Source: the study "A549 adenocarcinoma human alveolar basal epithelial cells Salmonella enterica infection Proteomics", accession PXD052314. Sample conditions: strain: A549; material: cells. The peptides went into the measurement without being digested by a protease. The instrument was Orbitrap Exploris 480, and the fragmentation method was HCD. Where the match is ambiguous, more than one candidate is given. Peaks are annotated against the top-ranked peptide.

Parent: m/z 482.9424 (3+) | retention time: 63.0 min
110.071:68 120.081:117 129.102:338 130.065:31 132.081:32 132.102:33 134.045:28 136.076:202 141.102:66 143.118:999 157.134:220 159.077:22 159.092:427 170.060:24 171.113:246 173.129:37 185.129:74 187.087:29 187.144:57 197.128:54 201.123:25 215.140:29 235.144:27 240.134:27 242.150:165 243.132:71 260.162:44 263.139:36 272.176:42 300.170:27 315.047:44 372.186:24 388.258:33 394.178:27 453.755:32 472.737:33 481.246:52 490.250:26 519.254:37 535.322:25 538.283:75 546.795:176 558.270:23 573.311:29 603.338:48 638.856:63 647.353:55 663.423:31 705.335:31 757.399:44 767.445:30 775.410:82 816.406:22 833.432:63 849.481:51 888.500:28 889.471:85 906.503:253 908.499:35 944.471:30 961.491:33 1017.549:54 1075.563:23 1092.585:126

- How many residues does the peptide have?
  It has 13 residues.

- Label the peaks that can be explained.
  y1 +I	132.102
y2 +Q	260.162
y3 +K	388.258
y4 +F	535.322
y5 +K	663.423
y7 +GE	849.481
y8 +G	906.503
y8^2	453.755
y9 +W	1092.585
y9^2	546.795
y10^2 +L	603.338
y11^2 +A	638.856
b2 +GI	171.113
b3 +A	242.150
y2-NH3	243.132
y8-H2O	888.500
y8-NH3	889.471
y9-NH3	1075.563
y9-NH3^2	538.283
a2	143.118
internal IA-CO	157.134
internal IA	185.129
internal LW-CO	272.176
internal LW	300.170
internal GGEK	372.186
immonium F	120.081
immonium W	159.092

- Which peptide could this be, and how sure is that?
  GIALWGGEKFKQI, probability 0.99

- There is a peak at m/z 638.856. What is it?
  That's y11^2 at m/z 638.856, in other words the last 11 residues (ALWGGEKFKQI), charge 2+.